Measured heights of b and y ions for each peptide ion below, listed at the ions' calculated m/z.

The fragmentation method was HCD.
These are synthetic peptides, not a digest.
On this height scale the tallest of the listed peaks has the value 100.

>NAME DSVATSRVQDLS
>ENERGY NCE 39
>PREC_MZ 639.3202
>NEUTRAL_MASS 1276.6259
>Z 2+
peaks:
(106.050,13) (y1)
(203.066,72) (b2)
(219.134,17) (y2)
(302.135,35) (b3)
(334.161,1) (y3)
(359.180,2) (b7(2+))
(373.172,12) (b4)
(462.219,3) (y4)
(474.219,7) (b5)
(717.353,32) (b7)
(804.421,36) (y7)
(816.421,8) (b8)
(905.469,69) (y8)
(944.480,21) (b9)
(976.506,100) (y9)
(1059.506,60) (b10)
(1075.574,10) (y10)
END

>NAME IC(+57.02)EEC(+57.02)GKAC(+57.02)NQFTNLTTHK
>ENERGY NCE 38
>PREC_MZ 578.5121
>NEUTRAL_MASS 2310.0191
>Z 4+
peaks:
(147.113,51) (y1)
(274.122,67) (b2)
(284.172,100) (y2)
(385.219,52) (y3)
(403.165,23) (b3)
(439.181,8) (b7(2+))
(474.699,10) (b8(2+))
(486.267,86) (y4)
(532.207,17) (b4)
(554.715,16) (b9(2+))
(599.351,37) (y5)
(611.736,16) (b10(2+))
(713.394,74) (y6)
(810.402,8) (y14(2+))
(814.442,95) (y7)
(890.417,11) (y15(2+))
(948.391,13) (b8)
(961.510,30) (y8)
(1363.642,8) (y11)
END

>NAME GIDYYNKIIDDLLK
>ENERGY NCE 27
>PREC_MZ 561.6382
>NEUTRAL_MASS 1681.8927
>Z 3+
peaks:
(147.113,3) (y1)
(171.113,10) (b2)
(260.197,2) (y2)
(286.140,5) (b3)
(358.713,1) (y6(2+))
(373.281,2) (y3)
(427.706,1) (b7(2+))
(449.203,1) (b4)
(479.303,1) (y8(2+))
(488.308,5) (y4)
(536.324,3) (y9(2+))
(603.335,7) (y5)
(612.266,1) (b5)
(617.856,11) (y10(2+))
(699.387,17) (y11(2+))
(716.419,13) (y6)
(726.309,1) (b6)
(756.901,100) (y12(2+))
(829.503,6) (y7)
(854.404,2) (b7)
(957.598,2) (y8)
(967.488,3) (b8)
(1071.641,2) (y9)
(1234.704,1) (y10)
END

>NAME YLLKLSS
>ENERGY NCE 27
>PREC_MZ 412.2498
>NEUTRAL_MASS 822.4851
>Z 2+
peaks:
(106.050,10) (y1)
(193.082,6) (y2)
(274.176,1) (y5(2+))
(277.155,27) (b2)
(306.166,6) (y3)
(330.718,2) (y6(2+))
(359.729,1) (b6(2+))
(390.239,3) (b3)
(434.261,28) (y4)
(518.334,1) (b4)
(547.345,100) (y5)
(631.418,3) (b5)
(660.429,24) (y6)
(718.450,3) (b6)
END

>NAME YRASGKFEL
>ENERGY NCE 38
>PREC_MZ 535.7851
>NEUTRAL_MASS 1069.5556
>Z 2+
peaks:
(132.102,23) (y1)
(320.172,11) (b2)
(332.182,4) (b6(2+))
(405.716,42) (b7(2+))
(470.238,21) (b8(2+))
(478.241,7) (b4)
(535.262,44) (b5)
(663.357,100) (b6)
(680.361,2) (y6)
(810.426,12) (b7)
(939.468,4) (b8)
END

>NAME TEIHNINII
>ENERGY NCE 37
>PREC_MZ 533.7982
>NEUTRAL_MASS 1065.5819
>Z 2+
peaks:
(132.102,55) (y1)
(231.098,33) (b2)
(245.186,18) (y2)
(298.145,8) (b5(2+))
(344.182,3) (b3)
(354.687,4) (b6(2+))
(481.241,51) (b4)
(595.283,100) (b5)
(708.367,71) (b6)
(822.410,64) (b7)
(935.495,7) (b8)
END